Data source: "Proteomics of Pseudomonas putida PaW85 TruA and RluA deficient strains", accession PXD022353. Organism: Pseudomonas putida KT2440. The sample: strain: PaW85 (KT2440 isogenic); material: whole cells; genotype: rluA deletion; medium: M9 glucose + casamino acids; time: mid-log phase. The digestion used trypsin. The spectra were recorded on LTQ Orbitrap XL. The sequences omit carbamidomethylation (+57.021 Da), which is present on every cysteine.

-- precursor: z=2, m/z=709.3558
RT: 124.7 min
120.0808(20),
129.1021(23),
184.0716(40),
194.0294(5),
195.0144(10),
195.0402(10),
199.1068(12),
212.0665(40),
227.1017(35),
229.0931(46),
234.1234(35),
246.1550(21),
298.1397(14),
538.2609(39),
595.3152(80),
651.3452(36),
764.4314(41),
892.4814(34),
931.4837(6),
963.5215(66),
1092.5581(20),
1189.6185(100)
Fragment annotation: 246.1550 is y2; 538.2609 is y4; 651.3452 is y5; 764.4314 is y6; 892.4814 is y7; 963.5215 is y8; 1092.5581 is y9; 1189.6185 is y10; 595.3152 is y10 2+; 229.0931 is b2; 212.0665 is b2-NH3; 199.1068 is internal PE-CO; 227.1017 is internal PE; 298.1397 is internal PEA
Sequences that fit:
* NNPEAQLIYEAR	0.99
Formula: C61H96N18O21
Theoretical neutral mass: 1416.6997 Da
Precursor mass error: -1.9 ppm
Intensity explained: 80%
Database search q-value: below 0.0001
Source protein: Glutamate 5-kinase (proB, Q88Q07)
Location: 185-196
Organism: Pseudomonas putida